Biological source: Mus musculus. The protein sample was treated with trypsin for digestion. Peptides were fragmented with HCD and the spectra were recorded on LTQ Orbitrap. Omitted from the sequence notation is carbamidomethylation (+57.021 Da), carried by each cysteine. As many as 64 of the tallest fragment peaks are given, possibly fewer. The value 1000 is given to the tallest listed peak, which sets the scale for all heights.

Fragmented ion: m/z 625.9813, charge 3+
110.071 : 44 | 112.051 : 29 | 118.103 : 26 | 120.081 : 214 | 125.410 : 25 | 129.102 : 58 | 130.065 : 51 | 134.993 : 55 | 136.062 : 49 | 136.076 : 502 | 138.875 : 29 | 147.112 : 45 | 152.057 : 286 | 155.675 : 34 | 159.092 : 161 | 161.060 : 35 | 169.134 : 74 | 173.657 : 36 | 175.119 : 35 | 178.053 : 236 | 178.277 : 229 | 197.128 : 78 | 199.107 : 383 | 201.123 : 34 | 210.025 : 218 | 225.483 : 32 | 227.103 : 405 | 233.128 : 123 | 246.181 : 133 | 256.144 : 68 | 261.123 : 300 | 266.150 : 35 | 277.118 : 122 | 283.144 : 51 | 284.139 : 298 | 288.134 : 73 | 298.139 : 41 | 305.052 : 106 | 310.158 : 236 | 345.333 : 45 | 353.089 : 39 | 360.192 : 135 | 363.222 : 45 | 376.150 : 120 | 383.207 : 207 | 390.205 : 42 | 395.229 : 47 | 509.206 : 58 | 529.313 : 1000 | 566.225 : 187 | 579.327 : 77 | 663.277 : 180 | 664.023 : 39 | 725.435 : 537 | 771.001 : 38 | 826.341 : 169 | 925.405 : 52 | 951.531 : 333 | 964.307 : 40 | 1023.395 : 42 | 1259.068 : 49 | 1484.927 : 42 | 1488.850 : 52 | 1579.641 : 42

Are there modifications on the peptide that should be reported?
None.

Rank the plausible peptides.
1. WTYDPYVPEPVPWVK (99%)

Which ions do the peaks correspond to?
129.102 y1-H2O; 136.076 immonium Y; 147.112 y1; 159.092 immonium W; 246.181 y2; 288.134 b2; 360.192 internal-PYV; 363.222 y6²⁺; 376.150 internal-YDP; 383.207 internal-VPW; 529.313 y4; 566.225 b4; 579.327 internal-PVPWV; 663.277 b5; 725.435 y6; 826.341 b6; 925.405 b7; 951.531 y8

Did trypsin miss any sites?
No missed cleavages.

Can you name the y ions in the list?
y1, y2, y4, y6 and y8.